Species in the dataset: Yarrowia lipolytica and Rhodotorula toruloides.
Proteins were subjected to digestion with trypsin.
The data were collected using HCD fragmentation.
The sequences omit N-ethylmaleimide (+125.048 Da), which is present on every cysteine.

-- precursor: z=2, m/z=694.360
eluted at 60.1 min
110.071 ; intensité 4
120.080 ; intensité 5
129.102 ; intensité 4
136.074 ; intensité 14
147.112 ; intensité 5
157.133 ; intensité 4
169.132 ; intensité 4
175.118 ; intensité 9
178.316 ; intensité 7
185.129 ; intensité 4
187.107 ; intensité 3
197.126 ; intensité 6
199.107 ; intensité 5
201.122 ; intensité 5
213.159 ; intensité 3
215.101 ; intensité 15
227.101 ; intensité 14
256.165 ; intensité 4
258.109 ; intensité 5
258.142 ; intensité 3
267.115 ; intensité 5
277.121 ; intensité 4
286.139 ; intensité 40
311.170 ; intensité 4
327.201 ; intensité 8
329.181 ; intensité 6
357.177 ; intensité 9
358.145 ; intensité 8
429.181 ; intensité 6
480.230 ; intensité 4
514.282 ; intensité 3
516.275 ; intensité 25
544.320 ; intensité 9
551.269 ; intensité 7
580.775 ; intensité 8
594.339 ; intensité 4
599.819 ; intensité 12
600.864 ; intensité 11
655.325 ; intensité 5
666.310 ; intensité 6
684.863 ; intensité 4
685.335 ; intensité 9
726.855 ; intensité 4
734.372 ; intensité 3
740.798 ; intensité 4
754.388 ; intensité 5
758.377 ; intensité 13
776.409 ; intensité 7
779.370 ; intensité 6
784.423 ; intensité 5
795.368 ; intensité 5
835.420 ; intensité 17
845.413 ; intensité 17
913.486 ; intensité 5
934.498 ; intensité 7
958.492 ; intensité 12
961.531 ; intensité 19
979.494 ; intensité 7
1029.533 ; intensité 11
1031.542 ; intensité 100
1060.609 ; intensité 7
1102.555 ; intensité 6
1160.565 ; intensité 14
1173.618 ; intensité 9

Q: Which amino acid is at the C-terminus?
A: That is lysine (K).

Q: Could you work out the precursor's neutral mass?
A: Neutral mass = 2 × (m/z − 1.00728) = 1386.705 Da.

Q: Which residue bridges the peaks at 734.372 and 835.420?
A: The residue mass of threonine (T) is 101.048, which matches the gap of 101.048.

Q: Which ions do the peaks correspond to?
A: 147.112: y1 +K; 734.372: y6; 835.420: y7 +T; 934.498: y8 +V; 1031.542: y9 +P; 516.275: y9^2; 1173.618: y11 +AA; 215.101: b2 +VD; 286.139: b3 +A; 357.177: b4 +A; 129.102: y1-H2O; 187.107: a2; 258.142: a3; 329.181: a4; 258.109: internal DAA; 655.325: internal PVTVEE

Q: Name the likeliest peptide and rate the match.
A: VDAAPVTVEEVMK [confident, 99%]